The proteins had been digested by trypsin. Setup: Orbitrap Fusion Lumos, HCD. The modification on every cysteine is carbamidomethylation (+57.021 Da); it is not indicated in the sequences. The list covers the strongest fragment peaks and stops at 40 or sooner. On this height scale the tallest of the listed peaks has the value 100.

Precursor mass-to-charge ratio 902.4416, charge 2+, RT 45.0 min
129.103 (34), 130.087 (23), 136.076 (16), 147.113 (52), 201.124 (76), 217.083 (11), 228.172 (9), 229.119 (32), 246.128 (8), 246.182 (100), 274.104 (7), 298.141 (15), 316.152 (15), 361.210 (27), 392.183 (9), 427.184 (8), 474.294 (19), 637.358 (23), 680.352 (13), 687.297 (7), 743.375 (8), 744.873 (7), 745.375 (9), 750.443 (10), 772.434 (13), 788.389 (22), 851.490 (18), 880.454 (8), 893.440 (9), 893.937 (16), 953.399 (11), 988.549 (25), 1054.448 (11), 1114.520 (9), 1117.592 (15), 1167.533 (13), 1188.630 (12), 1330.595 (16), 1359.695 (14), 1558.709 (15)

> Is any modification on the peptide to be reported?
The answer is no.

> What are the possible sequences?
1. DLSEGNAEHTLYLDVK - 99%

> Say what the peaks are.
{"y1-H2O": 129.103, "y1-NH3": 130.087, "immonium Y": 136.076, "y1": 147.113, "a2": 201.124, "internal SE": 217.083, "y2-H2O": 228.172, "b2": 229.119, "y2": 246.182, "internal SEG": 274.104, "b3-H2O": 298.141, "b3": 316.152, "y3": 361.210, "internal YLD": 392.183, "b4-H2O": 427.184, "y4": 474.294, "y5": 637.358, "y12 2+": 680.352, "b7": 687.297, "y13 2+": 744.873, "y13 2+ M+1": 745.375, "y6": 750.443, "y14 2+": 788.389, "y7": 851.490, "p-H2O 2+": 893.440, "p-NH3 2+": 893.937, "b9": 953.399, "y8": 988.549, "b10": 1054.448, "y9": 1117.592, "b11": 1167.533, "y10": 1188.630, "b12": 1330.595, "y12": 1359.695, "b14": 1558.709}